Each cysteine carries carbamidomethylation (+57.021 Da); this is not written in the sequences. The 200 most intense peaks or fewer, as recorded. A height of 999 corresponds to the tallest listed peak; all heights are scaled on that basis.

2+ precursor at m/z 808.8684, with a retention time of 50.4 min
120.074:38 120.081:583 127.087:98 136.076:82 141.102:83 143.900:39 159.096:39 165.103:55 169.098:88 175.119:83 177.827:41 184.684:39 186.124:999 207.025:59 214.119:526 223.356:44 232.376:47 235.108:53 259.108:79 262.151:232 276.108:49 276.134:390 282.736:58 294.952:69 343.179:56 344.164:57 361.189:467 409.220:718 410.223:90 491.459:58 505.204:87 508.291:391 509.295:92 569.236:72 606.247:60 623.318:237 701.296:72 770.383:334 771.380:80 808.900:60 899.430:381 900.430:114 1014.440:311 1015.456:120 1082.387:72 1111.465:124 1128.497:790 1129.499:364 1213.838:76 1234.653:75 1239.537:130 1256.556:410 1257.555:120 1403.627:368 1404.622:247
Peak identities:
175.119 → y1
262.151 → y2
409.220 → y3
508.291 → y4
623.318 → y5
770.383 → y6
899.430 → y7
1128.497 → y9
1256.556 → y10
1403.627 → y11
214.119 → b2
361.189 → b3
1111.465 → y9-NH3
1239.537 → y10-NH3
343.179 → b3-H2O
344.164 → b3-NH3
701.296 → b6-NH3
186.124 → a2
235.108 → int(FS)
276.134 → int(FQ)
505.204 → int(FQND)
120.081 → Imm-F
410.223 → y3 13C
509.295 → y4 13C
771.380 → y6 13C
900.430 → y7 13C
1129.499 → y9 13C
1257.555 → y10 13C
1404.622 → y11 13C
Top hit: NVFQNDEFDVFSR, confident, 99%
Calculated mass: 1615.7267 Da; Share of listed intensity explained: 82%; Protein match: Activating signal cointegrator 1 complex subunit 2 (ASCC2, Q9H1I8); Position in protein: 538-550; Species: Homo sapiens; Observed mass: 1615.722 Da

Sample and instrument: The sample under study is from Homo sapiens. Spectra were acquired by HCD fragmentation.